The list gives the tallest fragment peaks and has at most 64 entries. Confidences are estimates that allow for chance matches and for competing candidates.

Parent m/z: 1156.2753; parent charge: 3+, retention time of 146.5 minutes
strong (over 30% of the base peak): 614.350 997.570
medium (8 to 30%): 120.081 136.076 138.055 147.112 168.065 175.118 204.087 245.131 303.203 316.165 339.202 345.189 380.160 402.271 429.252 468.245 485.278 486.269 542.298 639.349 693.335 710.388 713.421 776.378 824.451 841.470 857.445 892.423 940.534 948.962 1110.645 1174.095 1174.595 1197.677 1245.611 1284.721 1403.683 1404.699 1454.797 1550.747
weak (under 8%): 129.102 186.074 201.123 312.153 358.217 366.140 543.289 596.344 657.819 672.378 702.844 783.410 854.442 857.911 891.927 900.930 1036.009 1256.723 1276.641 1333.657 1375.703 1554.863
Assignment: ASLDRPFTDLESAFYSIVGLSSLGVQVPDVK(+27.99)K (90%)
Chemical formula: C157H248N38O50; Calculated monoisotopic mass: 3465.8032 Da; Error: +0.3 ppm; Bonds covered: 17 of 31; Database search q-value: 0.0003
Peak assignments: 120.081 immonium F, 129.102 y_1-H2O, 136.076 immonium Y, 147.112 y_1, 201.123 int(SL), 245.131 int(PF), 303.203 y_2, 312.153 int(VPD), 402.271 y_3, 468.245 int(PDVK(+27.99)), 543.289 b_5, 596.344 y_5-H2O, 614.350 y_5, 657.819 b_12-H2O++, 693.335 b_13-H2O++, 713.421 y_6, 824.451 y_7-NH3, 841.470 y_7, 891.927 b_16-H2O++, 892.423 b_16-NH3++, 900.930 b_16++, 940.534 y_8, 948.962 b_17-NH3++, 997.570 y_9, 1110.645 y_10, 1197.677 y_11, 1245.611 b_11, 1284.721 y_12, 1403.683 b_13, 1454.797 y_14, 1550.747 b_14

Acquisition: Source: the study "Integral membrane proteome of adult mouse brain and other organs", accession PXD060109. Organism(s): Mus musculus. The sample: genotype: wild type; material: intestine; extract: integral membrane fraction (carbonate-extracted); time: adult. Protease for the digest: trypsin.